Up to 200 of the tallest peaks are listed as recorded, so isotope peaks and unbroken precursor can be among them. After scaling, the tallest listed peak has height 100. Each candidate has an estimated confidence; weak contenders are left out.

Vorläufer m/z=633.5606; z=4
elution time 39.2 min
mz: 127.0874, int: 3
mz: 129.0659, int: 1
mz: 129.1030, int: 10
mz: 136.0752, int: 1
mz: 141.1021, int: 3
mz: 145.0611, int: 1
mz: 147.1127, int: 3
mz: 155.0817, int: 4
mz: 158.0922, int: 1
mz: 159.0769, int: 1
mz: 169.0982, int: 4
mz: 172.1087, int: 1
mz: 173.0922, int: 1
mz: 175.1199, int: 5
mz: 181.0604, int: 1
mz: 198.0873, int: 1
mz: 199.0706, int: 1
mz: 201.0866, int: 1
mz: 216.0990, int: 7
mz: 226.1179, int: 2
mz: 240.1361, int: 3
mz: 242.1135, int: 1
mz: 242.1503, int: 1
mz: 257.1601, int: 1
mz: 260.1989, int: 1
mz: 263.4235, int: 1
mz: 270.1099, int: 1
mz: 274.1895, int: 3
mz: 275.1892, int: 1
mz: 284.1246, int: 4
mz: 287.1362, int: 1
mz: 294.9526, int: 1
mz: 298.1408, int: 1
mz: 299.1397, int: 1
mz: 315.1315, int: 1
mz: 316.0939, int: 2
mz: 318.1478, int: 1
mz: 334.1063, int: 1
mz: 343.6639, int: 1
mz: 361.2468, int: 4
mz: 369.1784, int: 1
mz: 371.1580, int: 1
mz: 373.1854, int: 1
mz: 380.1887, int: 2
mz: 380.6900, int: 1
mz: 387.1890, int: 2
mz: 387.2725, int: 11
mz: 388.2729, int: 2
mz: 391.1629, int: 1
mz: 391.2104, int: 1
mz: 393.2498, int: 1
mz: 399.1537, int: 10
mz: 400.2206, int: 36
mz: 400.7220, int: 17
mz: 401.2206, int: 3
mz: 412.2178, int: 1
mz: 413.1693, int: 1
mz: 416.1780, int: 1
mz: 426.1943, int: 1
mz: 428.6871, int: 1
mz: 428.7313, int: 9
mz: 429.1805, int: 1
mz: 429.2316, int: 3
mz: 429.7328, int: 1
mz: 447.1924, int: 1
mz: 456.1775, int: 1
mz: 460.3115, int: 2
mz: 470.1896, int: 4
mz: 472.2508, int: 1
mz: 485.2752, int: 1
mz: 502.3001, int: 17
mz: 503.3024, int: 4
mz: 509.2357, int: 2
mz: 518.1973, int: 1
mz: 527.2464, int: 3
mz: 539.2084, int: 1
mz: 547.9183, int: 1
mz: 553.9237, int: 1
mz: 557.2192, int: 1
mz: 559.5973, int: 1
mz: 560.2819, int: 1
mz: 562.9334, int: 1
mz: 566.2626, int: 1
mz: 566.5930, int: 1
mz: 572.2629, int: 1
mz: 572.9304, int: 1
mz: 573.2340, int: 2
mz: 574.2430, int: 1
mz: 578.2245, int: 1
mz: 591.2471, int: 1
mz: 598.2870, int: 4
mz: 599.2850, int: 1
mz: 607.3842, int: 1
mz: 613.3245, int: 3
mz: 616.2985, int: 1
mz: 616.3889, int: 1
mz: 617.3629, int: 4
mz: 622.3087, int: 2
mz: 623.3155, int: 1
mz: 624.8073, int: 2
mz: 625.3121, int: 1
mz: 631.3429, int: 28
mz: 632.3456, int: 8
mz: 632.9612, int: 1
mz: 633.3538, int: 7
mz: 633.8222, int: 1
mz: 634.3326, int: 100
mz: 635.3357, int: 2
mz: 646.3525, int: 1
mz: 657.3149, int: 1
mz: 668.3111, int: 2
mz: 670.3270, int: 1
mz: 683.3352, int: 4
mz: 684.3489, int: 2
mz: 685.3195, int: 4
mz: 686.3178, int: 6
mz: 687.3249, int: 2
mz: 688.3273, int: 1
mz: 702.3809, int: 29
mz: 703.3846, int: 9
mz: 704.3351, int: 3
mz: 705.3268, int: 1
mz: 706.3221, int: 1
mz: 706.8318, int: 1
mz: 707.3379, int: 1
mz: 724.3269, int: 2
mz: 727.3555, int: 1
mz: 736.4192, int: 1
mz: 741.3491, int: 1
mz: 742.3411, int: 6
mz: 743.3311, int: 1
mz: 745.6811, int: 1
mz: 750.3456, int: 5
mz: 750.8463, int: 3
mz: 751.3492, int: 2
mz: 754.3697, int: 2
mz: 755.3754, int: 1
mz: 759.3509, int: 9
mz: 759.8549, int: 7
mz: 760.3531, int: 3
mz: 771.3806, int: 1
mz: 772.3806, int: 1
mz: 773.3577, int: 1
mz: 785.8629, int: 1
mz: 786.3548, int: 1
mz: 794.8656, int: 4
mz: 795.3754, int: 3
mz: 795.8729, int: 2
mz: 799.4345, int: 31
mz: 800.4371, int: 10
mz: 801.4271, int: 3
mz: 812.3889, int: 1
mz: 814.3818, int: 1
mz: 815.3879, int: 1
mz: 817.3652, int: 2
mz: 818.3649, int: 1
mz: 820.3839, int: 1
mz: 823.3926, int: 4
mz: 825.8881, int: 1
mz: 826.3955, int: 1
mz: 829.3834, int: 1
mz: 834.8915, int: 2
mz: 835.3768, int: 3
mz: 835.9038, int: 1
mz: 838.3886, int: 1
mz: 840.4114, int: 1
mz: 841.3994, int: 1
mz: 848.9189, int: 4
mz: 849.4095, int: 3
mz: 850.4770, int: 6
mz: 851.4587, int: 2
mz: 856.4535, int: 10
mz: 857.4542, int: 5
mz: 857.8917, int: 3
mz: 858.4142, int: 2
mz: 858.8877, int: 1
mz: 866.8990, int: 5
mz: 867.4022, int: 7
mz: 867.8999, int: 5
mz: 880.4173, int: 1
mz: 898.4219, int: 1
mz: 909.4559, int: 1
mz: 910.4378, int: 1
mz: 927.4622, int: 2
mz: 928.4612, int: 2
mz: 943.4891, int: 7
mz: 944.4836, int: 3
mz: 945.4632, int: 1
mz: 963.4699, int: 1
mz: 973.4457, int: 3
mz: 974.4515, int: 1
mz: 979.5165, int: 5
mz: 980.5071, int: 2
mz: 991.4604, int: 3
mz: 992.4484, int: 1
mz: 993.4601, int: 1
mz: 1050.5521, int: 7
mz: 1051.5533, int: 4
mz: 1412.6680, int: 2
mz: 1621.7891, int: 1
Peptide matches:
1) EKEGM[Oxidation]LMGVKPGEDASGPAEDLVR (confidence 0.99)
Mods: oxidation on M5; Chemical formula: C105H175N29O39S2; Precursor error: +3.5 ppm; Explained intensity: 59%; Backbone bonds with an ion: 16 of 23; Measured neutral mass: 2530.213 Da; Order not fixed by the main ion series: E1-E3, G4-M5, G8-V9, P11-D14
Fragment assignments: [(175.1199, "y1"), (274.1895, "y2"), (387.2725, "y3"), (502.3001, "y4"), (631.3429, "y5"), (702.3809, "y6"), (799.4345, "y7"), (400.2206, "y7^2"), (856.4535, "y8"), (428.7313, "y8^2"), (943.4891, "y9"), (472.2508, "y9^2"), (1412.6680, "y14"), (706.8318, "y14^2"), (387.1890, "b3"), (591.2471, "b5"), (704.3351, "b6"), (835.3768, "b7"), (991.4604, "b9"), (560.2819, "b10^2"), (759.3509, "b14^2"), (794.8656, "b15^2"), (838.3886, "b16^2"), (866.8990, "b17^2"), (158.0922, "y1-17"), (257.1601, "y2-17"), (485.2752, "y4-17"), (391.2104, "y7-18^2"), (840.4114, "y17-17^2"), (240.1361, "b2-18"), (369.1784, "b3-18"), (426.1943, "b4-18"), (527.2464, "b5-64"), (573.2340, "b5-18"), (686.3178, "b6-18"), (343.6639, "b6-18^2"), (817.3652, "b7-18"), (927.4622, "b9-64"), (973.4457, "b9-18"), (750.3456, "b14-18^2"), (785.8629, "b15-18^2"), (786.3548, "b15-17^2"), (829.3834, "b16-18^2"), (857.8917, "b17-18^2"), (963.4699, "a9"), (127.0874, "internal-PG-28"), (141.1021, "internal-PA-28"), (145.0611, "internal-SG"), (155.0817, "internal-PG"), (159.0769, "internal-AS"), (169.0982, "internal-PA"), (173.0922, "internal-AE-28"), (198.0873, "internal-ASG-18"), (201.0866, "internal-AE"), (216.0990, "internal-ASG"), (226.1179, "internal-GPA"), (242.1135, "internal-SGP"), (284.1246, "internal-PGE"), (298.1408, "internal-PAE"), (318.1478, "internal-GM[Oxidation]L"), (334.1063, "internal-EGM[Oxidation]"), (399.1537, "internal-PGED"), (401.2206, "internal-LMGV"), (412.2178, "internal-KPGE"), (413.1693, "internal-PAED"), (447.1924, "internal-EGM[Oxidation]L"), (470.1896, "internal-PGEDA"), (557.2192, "internal-PGEDAS"), (388.2729, "y3 M+1"), (400.7220, "y7^2 M+1"), (429.2316, "y8^2 M+1"), (429.7328, "y8^2 M+2"), (503.3024, "y4 M+1"), (632.3456, "y5 M+1"), (687.3249, "b6-18 M+1"), (688.3273, "b6-18 M+2"), (703.3846, "y6 M+1"), (707.3379, "y14^2 M+1"), (750.8463, "b14-18^2 M+1"), (751.3492, "b14-18^2 M+2"), (759.8549, "b14^2 M+1"), (760.3531, "b14^2 M+2"), (800.4371, "y7 M+1"), (818.3649, "b7-18 M+1"), (857.4542, "y8 M+1"), (867.4022, "b17^2 M+1"), (867.8999, "b17^2 M+2"), (928.4612, "b9-64 M+1"), (974.4515, "b9-18 M+1")]

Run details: In terms of species, the sample is from Homo sapiens. enzyme=trypsin. For these spectra the fragmentation method was HCD.